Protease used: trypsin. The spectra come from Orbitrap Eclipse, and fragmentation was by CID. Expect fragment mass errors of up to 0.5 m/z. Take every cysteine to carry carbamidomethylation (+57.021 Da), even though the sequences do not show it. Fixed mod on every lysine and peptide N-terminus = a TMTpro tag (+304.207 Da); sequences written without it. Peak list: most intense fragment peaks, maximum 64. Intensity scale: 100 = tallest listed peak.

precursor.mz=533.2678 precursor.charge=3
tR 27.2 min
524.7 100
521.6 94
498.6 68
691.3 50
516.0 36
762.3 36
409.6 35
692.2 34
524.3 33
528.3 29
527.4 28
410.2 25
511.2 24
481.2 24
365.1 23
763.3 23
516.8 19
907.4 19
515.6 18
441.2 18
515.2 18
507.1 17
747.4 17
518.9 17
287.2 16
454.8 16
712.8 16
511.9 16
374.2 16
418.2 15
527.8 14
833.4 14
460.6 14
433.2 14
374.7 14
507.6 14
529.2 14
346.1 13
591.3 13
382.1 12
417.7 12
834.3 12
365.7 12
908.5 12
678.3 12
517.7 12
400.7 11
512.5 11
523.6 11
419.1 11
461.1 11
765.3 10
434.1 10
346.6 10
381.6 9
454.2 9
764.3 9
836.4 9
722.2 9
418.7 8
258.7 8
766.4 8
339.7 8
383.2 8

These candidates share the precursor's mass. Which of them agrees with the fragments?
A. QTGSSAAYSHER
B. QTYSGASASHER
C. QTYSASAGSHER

QTGSSAAYSHER (A). Number of matched b and y ions: 15 for A, 4 for B and 4 for C.

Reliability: 99%
Peaks accounted for: y5 at 691.3 | y6 at 762.3 | b6-H2O^2 at 409.6 | y4 at 528.3 | y4-NH3 at 511.2 | y6 iso1 at 763.3 | b7 at 907.4 | y3 at 441.2 | b5-H2O at 747.4 | y7 at 833.4 | y8^2 at 460.6 | b1 at 433.2 | y4 iso1 at 529.2 | b3 at 591.3 | b7 iso1 at 908.5 | b4 at 678.3 | b5 at 765.3 | y6^2 at 381.6 | b7^2 at 454.2 | b6 at 836.4